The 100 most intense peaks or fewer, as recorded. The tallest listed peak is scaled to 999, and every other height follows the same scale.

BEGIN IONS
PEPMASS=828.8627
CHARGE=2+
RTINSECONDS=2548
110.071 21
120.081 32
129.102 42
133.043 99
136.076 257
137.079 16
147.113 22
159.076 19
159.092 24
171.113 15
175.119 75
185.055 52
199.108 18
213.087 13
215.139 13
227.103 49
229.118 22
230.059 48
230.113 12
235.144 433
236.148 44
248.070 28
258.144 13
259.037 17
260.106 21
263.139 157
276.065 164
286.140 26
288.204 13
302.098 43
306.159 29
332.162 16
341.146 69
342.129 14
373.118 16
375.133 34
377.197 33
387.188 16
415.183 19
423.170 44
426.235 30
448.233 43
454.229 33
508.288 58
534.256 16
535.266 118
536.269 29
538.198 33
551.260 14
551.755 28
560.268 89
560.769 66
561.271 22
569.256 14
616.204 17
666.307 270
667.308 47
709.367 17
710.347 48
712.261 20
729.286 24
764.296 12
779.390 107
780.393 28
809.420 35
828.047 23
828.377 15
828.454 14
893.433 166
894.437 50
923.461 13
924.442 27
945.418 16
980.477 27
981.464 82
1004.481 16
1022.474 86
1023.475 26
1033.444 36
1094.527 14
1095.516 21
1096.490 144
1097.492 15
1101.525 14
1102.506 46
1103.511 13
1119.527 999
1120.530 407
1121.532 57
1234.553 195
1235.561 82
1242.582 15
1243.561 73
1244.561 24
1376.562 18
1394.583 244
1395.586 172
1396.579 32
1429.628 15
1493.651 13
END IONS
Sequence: YVC[+57.0215]DPENIMSAAMR
Confidence: secure
Molecular formula: C68H109N19O23S3
Calculated mass: 1655.7106 Da
Neutral mass: 1655.711 Da
Marked peaks: 175.119: y1; 306.159: y2; 377.197: y3; 448.233: y4; 535.266: y5; 666.307: y6; 779.390: y7; 893.433: y8; 1022.474: y9; 1119.527: y10; 560.268: y10²⁺; 1234.553: y11; 1394.583: y12; 1493.651: y13; 263.139: b2; 423.170: b3; 538.198: b4; 764.296: b6; 1101.525: y10-H2O; 1102.506: y10-NH3; 551.260: y10-H2O²⁺; 551.755: y10-NH3²⁺; 235.144: a2; 159.076: internal SA; 199.108: internal PE-CO; 213.087: internal DP; 227.103: internal PE; 230.113: internal SAA; 248.070: internal C[+57.0215]D-CO; 260.106: internal VC[+57.0215]; 276.065: internal C[+57.0215]D; 332.162: internal IMS; 341.146: internal PEN; 342.129: internal DPE; 373.118: internal C[+57.0215]DP; 375.133: internal VC[+57.0215]D; 454.229: internal PENI; 133.043: imm C(cam); 136.076: imm Y; 137.079: imm Y isotope; 236.148: a2 isotope; 536.269: y5 isotope; 560.769: y10²⁺ isotope; 561.271: y10²⁺ 2nd isotope; 667.308: y6 isotope; 780.393: y7 isotope; 894.437: y8 isotope; 1023.475: y9 isotope; 1103.511: y10-NH3 isotope; 1120.530: y10 isotope; 1121.532: y10 2nd isotope; 1235.561: y11 isotope; 1395.586: y12 isotope; 1396.579: y12 2nd isotope

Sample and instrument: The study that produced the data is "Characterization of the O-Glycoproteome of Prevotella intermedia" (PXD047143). The sample derives from Prevotella intermedia ATCC 25611 = DSM 20706. The sample: strain: ATCC 25611. Enzymatic digestion was performed using trypsin. Instrument of acquisition: Orbitrap Fusion Lumos.